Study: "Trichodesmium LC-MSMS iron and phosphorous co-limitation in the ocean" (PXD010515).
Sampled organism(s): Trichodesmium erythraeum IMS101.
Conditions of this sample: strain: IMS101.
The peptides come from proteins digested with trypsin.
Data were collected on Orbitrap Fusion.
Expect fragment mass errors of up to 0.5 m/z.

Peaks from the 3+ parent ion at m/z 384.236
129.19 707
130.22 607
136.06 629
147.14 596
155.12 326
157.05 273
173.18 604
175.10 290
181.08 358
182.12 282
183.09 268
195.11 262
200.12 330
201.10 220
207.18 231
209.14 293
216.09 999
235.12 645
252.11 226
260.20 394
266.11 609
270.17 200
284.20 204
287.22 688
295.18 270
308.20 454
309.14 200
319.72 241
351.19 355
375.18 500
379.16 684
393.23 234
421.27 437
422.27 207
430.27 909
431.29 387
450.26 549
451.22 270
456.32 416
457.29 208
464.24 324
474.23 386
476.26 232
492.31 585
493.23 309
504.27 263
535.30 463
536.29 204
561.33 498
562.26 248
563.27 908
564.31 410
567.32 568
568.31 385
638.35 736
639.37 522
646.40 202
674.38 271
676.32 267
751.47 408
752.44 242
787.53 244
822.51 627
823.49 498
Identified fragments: 147.14 y1 +K, 260.20 y2 +I, 430.27 y4 +GI, 567.32 y5 +H, 284.20 y5^2+, 638.35 y6 +A, 319.72 y6^2+, 751.47 y7 +I, 822.51 y8 +A, 476.26 y9^2+ +Q, 173.18 a2, 752.44 y7 isotope
Peptide: LSQAIAHGIIK, probability 0.99
Modifications: none | Elemental formula: C52H91N15O14 | Intensity explained: 22% | Protein match: Flavin reductase-like, FMN-binding (Tery_0302, Q119P3)